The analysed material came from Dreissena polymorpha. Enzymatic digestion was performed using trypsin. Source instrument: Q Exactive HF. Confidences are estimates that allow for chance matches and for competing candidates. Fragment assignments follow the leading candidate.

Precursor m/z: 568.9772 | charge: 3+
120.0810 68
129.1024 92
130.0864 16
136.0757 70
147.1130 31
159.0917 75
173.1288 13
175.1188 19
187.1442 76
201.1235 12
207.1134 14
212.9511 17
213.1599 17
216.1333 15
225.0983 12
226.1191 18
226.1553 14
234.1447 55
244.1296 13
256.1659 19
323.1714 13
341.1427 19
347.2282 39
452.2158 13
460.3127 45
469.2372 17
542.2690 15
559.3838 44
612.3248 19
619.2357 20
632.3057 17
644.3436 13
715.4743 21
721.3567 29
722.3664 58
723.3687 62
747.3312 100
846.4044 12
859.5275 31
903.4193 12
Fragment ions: 147.1130 y_1 +K, 234.1447 y_2 +S, 347.2282 y_3 +L, 460.3127 y_4 +L, 559.3838 y_5 +V, 715.4743 y_7 +GV, 859.5275 y_9 +GS, 226.1553 b_2 +KP, 469.2372 b_4 +DQ, 632.3057 b_5 +Y, 747.3312 b_6 +D, 846.4044 b_7 +V, 903.4193 b_8 +G, 452.2158 b_8 2+, 129.1024 y_1-H2O, 130.0864 y_1-NH3, 216.1333 y_2-H2O, 323.1714 b_3-H2O, 226.1191 b_4-H2O 2+, 173.1288 int(LS-CO), 201.1235 int(LS), 213.1599 int(VL), 244.1296 int(VGS), 256.1659 int(GVV), 619.2357 int(PDQYD), 136.0757 imm Y
ID: KPDQYDVGSGVVLLSK
P(correct): 99%
Runners-up: -
Mods: none
Elemental formula: C76H125N19O25
Bond coverage: 12 of 15